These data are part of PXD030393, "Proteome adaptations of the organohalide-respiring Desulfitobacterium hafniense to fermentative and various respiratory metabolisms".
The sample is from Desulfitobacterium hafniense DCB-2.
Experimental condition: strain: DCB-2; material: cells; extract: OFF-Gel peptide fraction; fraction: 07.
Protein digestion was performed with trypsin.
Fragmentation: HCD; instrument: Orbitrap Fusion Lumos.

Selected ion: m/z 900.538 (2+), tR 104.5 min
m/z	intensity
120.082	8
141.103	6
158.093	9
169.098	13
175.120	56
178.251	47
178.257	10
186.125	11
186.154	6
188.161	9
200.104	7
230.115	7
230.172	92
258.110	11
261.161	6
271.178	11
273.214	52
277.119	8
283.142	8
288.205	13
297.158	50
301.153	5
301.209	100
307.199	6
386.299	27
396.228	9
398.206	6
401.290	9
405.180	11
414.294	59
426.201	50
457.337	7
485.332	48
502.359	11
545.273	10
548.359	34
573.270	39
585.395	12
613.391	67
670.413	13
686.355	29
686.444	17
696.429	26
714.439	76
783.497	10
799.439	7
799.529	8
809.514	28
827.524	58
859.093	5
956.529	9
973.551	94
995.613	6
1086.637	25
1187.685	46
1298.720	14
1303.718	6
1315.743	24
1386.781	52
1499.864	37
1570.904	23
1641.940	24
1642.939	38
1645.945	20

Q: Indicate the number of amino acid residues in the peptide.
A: 14 residues in total.

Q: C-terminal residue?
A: R, arginine.

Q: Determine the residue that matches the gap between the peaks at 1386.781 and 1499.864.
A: The observed gap, 113.083, agrees with the residue mass of leucine or isoleucine (L/I), 113.084.

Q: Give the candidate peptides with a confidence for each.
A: (tmt)-ALAQTIPAQEFIIR, 99%

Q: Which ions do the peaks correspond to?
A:
immonium F: 120.082
internal-PA-CO: 141.103
y1-NH3: 158.093
internal-PA: 169.098
y1: 175.120
internal-AQ: 200.104
internal-QT: 230.115
cleaved tag: 230.172
internal-QE: 258.110
internal-FI: 261.161
y2-NH3: 271.178
a1: 273.214
internal-EF: 277.119
internal-AQT-H2O: 283.142
y2: 288.205
internal-PAQ: 297.158
internal-AQT: 301.153
b1: 301.209
a2: 386.299
y3: 401.290
internal-QEF: 405.180
b2: 414.294
internal-PAQE: 426.201
a3: 457.337
b3: 485.332
y4: 548.359
internal-PAQEF: 573.270
a4: 585.395
b4: 613.391
internal-PAQEFI: 686.355
a5: 686.444
b5-H2O: 696.429
b5: 714.439
a6: 799.529
b6-H2O: 809.514
b6: 827.524
y8-NH3: 956.529
y8: 973.551
b8: 995.613
y9: 1086.637
y10: 1187.685
y11-NH3: 1298.720
y11: 1315.743
y12: 1386.781
y13: 1499.864

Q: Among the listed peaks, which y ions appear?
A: y1, y2, y3, y4, y8, y9, y10, y11, y12 and y13.

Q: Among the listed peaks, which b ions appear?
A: b1, b2, b3, b4, b5, b6 and b8.

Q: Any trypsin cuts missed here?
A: There are none.

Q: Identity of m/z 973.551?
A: The signal at m/z 973.551 corresponds to y8, namely the last 8 residues (PAQEFIIR), charge 1+.